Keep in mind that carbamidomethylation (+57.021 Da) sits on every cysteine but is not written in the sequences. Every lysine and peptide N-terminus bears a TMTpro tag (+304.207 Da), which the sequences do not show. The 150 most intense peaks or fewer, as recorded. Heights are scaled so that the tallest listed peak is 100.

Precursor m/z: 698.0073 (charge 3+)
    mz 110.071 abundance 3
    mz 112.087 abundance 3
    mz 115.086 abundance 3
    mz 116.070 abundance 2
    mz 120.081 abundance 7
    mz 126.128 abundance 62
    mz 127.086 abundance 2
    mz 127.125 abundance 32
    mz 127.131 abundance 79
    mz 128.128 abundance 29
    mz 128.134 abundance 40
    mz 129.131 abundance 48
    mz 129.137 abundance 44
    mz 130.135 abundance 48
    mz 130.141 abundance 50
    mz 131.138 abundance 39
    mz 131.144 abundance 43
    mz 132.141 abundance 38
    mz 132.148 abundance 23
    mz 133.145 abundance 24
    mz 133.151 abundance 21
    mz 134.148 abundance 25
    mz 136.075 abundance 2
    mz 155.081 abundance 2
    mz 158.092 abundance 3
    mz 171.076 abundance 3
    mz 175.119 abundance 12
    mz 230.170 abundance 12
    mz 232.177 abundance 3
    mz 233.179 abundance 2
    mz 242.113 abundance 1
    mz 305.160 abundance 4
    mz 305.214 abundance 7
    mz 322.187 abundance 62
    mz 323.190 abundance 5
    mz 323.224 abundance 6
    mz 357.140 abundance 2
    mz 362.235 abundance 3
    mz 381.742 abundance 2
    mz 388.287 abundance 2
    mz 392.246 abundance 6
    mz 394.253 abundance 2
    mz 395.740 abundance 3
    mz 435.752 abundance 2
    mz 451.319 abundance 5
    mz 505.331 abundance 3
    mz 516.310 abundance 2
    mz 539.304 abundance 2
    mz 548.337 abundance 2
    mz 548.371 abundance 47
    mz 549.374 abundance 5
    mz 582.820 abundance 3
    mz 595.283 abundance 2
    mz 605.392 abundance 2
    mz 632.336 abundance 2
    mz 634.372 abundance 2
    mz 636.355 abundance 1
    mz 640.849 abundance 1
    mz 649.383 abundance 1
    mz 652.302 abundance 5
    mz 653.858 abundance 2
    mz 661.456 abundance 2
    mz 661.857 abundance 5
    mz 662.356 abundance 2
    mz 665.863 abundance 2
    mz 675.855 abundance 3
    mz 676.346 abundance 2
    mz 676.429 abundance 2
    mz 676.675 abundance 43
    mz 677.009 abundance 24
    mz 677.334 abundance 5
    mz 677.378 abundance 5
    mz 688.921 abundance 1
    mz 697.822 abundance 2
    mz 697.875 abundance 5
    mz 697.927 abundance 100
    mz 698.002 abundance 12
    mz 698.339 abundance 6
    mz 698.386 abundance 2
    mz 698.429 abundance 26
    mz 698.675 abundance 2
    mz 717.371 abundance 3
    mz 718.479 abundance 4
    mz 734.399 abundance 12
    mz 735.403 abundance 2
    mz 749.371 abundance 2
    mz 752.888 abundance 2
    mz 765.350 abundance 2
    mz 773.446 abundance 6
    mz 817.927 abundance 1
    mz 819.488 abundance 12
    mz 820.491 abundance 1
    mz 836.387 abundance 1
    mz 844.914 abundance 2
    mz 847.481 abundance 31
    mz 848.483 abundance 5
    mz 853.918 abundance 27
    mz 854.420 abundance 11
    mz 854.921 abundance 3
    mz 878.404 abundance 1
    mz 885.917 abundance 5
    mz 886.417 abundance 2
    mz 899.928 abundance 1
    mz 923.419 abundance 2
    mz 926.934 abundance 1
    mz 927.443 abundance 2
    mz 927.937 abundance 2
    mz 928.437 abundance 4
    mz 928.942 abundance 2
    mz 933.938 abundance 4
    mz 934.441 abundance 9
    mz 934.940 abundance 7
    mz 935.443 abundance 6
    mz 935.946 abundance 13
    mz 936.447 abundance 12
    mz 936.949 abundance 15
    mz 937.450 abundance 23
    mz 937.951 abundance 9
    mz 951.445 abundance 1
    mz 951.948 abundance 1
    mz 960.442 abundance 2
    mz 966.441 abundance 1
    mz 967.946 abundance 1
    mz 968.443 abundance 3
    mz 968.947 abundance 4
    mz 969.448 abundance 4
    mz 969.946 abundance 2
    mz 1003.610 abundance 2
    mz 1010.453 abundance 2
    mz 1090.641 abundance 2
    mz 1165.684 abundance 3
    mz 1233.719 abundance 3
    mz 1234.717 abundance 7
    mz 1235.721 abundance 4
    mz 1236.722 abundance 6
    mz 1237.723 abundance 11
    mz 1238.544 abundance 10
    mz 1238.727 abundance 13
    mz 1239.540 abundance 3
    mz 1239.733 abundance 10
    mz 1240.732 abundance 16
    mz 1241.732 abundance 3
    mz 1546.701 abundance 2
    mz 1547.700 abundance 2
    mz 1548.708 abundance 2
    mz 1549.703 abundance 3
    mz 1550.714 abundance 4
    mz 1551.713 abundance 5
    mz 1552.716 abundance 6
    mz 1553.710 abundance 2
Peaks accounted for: 175.119 y1 +R, 322.187 y2 +F, 595.283 y5 +ASD, 392.246 b1 +S, 505.331 b2 +L, 634.372 b3 +E, 395.740 b4++ +R, 632.336 b9++, 675.855 b10++ +S, 749.371 b11++ +M[Oxidation], 885.917 b14++ +ASD, 158.092 y1-NH3, 305.160 y2-NH3, 765.350 y7-CH4SO, 836.387 y8-CH4SO, 923.419 y9-CH4SO, 1010.453 y10-CH4SO, 1238.544 y12-CH4SO, 773.446 b4-NH3, 435.752 b5-NH3++, 676.675 p-CH4SO+++, 112.087 imm R-NH3, 120.081 imm F, 305.214 whole tag, 126.128 reporter ion, 127.125 reporter ion, 127.131 reporter ion, 128.128 reporter ion, 128.134 reporter ion, 129.131 reporter ion, 129.137 reporter ion, 130.135 reporter ion, 130.141 reporter ion, 131.138 reporter ion, 131.144 reporter ion, 132.141 reporter ion, 132.148 reporter ion, 133.145 reporter ion, 133.151 reporter ion, 134.148 reporter ion, 323.190 y2 isotope, 677.009 p-CH4SO+++ isotope, 886.417 b14++ isotope, 1239.540 y12-CH4SO isotope
Call: SLERPMSSASM[Oxidation]ASDFR (prob. 0.98)
PTMs: oxidation on M11 | Molecular formula: C80[13C]7H143N23[15N]2O30S2 | Calculated monoisotopic mass: 2091.0050 Da | Share of listed intensity explained: 57% | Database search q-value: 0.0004 | Protein match: Sorbin and SH3 domain-containing protein 2 (SORBS2, O94875) | Protein positions: 239-254 | Species: Homo sapiens | Observed mass: 2091.000 Da

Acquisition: Taxon: Homo sapiens. The enzyme used for digestion was trypsin. Instrument = Orbitrap Exploris 480; fragmentation = HCD.